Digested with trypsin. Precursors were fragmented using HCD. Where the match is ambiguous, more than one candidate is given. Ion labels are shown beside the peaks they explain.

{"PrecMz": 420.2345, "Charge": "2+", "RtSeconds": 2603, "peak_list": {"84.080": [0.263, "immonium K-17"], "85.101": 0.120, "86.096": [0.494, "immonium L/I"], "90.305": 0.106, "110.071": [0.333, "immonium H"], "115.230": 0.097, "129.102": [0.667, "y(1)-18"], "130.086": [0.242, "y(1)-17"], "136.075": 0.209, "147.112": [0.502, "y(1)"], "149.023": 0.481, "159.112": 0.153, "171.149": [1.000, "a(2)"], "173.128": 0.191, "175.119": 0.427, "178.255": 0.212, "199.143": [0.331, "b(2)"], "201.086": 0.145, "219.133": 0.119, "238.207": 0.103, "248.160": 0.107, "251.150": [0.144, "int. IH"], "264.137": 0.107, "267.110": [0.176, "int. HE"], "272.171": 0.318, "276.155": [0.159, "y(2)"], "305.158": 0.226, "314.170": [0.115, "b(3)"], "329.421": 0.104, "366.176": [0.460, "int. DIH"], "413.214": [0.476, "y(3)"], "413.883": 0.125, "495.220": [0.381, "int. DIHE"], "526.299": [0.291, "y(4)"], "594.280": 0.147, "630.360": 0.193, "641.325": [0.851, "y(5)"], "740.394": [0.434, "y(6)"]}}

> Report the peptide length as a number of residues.
Its length is 7 residues.

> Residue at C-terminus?
Lysine (K).

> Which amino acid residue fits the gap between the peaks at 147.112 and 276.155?
Gap 129.043: glutamate (E), residue mass 129.043.

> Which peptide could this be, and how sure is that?
VVDIHEK, probability 99%

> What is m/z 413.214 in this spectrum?
The identity of the m/z 413.214 peak is y(3): the last 3 residues (HEK), charge 1+.